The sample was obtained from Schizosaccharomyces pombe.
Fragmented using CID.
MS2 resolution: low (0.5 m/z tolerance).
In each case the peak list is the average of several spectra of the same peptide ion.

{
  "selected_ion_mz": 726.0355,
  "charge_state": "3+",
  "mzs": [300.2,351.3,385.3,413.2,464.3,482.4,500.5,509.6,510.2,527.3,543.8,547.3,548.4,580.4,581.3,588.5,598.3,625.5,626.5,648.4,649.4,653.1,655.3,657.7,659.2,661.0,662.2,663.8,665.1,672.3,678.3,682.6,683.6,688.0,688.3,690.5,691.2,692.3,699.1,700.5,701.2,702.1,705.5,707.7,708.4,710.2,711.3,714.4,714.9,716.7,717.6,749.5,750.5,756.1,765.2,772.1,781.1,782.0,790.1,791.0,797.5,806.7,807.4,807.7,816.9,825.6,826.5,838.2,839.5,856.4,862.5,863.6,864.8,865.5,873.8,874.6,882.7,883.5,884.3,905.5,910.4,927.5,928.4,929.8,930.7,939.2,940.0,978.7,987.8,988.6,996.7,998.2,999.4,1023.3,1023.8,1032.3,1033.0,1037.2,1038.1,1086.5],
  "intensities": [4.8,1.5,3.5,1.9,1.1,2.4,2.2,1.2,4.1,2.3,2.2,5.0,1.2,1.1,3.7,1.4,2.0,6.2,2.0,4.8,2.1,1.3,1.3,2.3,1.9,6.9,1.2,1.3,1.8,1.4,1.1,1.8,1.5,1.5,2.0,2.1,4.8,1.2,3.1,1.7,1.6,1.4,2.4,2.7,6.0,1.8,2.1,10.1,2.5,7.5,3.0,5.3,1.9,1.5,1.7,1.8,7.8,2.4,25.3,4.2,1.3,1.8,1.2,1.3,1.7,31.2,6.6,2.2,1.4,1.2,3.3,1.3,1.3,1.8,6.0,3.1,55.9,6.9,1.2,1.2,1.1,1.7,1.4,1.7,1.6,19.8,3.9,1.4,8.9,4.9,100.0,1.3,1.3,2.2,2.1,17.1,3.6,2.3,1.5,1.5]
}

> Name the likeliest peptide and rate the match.
LADLNAEEAYSHLTTPVFGK
Match confidence: very high
Not ruled out: none

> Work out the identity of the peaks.
547.3 y5
648.4 y6
749.5 y7
862.5 y8
543.8 y10^2+
625.5 y11^2+
661.0 y12^2+
790.1 y14^2+
825.6 y15^2+
882.7 y16^2+
939.2 y17^2+
996.7 y18^2+
1032.3 y19^2+
300.2 b3
527.3 b5
598.3 b6
714.4 b13^2+
548.4 y5 isotope
649.4 y6 isotope
750.5 y7 isotope
863.6 y8 isotope

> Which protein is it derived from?
Lanosterol 14-alpha demethylase erg11 (erg11, Q09736), residues 94 to 113.

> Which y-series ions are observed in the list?
y5, y6, y7, y8, y10, y11, y12, y14, y15, y16, y17, y18 and y19.

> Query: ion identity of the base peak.
m/z 996.7 represents y18^2+, namely the last 18 residues (DLNAEEAYSHLTTPVFGK), charge 2+.